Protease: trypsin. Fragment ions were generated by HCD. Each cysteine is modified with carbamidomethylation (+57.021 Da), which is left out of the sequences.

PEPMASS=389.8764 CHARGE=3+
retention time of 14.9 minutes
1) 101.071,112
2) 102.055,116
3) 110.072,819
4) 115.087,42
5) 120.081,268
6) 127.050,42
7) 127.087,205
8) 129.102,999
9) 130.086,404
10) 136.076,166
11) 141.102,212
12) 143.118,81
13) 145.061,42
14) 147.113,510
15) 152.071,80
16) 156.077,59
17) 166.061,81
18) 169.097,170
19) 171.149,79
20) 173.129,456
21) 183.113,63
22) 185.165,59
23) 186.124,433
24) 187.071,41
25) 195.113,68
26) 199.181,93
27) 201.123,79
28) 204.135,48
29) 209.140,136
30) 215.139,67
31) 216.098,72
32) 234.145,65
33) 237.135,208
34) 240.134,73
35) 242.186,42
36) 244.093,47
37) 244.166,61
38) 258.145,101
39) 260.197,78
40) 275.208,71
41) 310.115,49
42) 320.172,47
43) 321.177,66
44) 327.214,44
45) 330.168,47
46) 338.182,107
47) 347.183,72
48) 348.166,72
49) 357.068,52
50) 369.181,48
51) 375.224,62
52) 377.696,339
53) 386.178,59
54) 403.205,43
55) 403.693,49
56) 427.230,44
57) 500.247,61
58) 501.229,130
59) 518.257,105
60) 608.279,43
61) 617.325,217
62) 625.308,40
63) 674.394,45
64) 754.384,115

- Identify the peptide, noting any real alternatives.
  NVTVHVQGGEK
Confidence in the match: firm

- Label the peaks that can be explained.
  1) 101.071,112 imm Q
2) 102.055,116 imm E
3) 110.072,819 imm H
4) 115.087,42 ?
5) 120.081,268 ?
6) 127.050,42 ?
7) 127.087,205 ?
8) 129.102,999 y(1)-18
9) 130.086,404 y(1)-17
10) 136.076,166 ?
11) 141.102,212 ?
12) 143.118,81 ?
13) 145.061,42 ?
14) 147.113,510 y(1)
15) 152.071,80 ?
16) 156.077,59 ?
17) 166.061,81 ?
18) 169.097,170 ?
19) 171.149,79 ?
20) 173.129,456 ?
21) 183.113,63 ?
22) 185.165,59 ?
23) 186.124,433 a(2)
24) 187.071,41 ?
25) 195.113,68 ?
26) 199.181,93 ?
27) 201.123,79 ?
28) 204.135,48 ?
29) 209.140,136 ?
30) 215.139,67 ?
31) 216.098,72 ?
32) 234.145,65 ?
33) 237.135,208 ?
34) 240.134,73 ?
35) 242.186,42 ?
36) 244.093,47 int GGE
37) 244.166,61 ?
38) 258.145,101 y(2)-18
39) 260.197,78 ?
40) 275.208,71 ?
41) 310.115,49 ?
42) 320.172,47 int TVH-18
43) 321.177,66 ?
44) 327.214,44 ?
45) 330.168,47 ?
46) 338.182,107 int TVH
47) 347.183,72 ?
48) 348.166,72 ?
49) 357.068,52 ?
50) 369.181,48 y(7)-17(2+)
51) 375.224,62 ?
52) 377.696,339 y(7)(2+)
53) 386.178,59 ?
54) 403.205,43 ?
55) 403.693,49 ?
56) 427.230,44 y(8)(2+)
57) 500.247,61 y(5)-18
58) 501.229,130 y(5)-17
59) 518.257,105 y(5)
60) 608.279,43 ?
61) 617.325,217 y(6)
62) 625.308,40 ?
63) 674.394,45 ?
64) 754.384,115 y(7)